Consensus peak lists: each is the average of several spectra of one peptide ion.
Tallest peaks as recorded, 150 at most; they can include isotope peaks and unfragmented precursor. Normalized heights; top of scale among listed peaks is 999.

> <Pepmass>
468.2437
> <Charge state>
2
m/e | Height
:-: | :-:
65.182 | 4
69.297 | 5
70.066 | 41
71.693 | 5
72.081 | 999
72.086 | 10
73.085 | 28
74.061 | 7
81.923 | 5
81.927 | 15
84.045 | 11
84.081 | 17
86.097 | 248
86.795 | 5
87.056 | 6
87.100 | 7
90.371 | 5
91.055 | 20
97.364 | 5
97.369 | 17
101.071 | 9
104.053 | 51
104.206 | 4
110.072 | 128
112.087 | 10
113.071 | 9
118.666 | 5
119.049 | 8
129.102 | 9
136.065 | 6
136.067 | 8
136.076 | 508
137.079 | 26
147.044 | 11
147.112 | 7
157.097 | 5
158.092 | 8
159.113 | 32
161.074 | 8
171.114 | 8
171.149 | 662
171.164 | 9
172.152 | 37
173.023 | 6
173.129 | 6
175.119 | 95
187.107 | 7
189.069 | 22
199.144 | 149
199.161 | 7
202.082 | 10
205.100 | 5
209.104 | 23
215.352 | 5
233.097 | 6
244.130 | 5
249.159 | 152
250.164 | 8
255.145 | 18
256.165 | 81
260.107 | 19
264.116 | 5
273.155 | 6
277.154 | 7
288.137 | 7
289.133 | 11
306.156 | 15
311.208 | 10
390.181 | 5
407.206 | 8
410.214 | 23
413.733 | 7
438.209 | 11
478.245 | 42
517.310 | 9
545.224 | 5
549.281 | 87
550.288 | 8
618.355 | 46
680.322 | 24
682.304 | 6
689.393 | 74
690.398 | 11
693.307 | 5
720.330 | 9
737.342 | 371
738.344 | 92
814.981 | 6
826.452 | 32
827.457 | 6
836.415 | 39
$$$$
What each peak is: 72.081 imm V | 73.085 imm V M+1 | 74.061 imm T | 104.053 imm M | 112.087 imm R-NH3 | 129.102 internal-VG-CO | 157.097 internal-VG | 158.092 y1-NH3 | 161.074 internal-GM-CO | 171.149 a2 | 172.152 a2 M+1 | 175.119 y1 | 189.069 internal-GM | 199.144 b2 | 205.100 internal-TM-CO | 233.097 internal-TM | 244.130 internal-AAT | 256.165 b3 | 260.107 internal-GMA | 288.137 internal-VGM | 289.133 y2-NH3 | 306.156 y2 | 390.181 y3-NH3 | 407.206 y3 | 478.245 y4 | 549.281 y5 | 550.288 y5 M+1 | 680.322 y6 | 737.342 y7 | 738.344 y7 M+1 | 836.415 y8
Leading candidate: VVGMAATMR, 99%
Elemental formula: C38H70N12O11S2 | Calculated monoisotopic mass: 934.4728 Da | Protein match: Motility protein B (motB, P0AF06) | Taxon: Escherichia coli | Residues whose order the peaks leave open: none

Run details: The origin of the sample is Escherichia coli. The fragmentation method was HCD.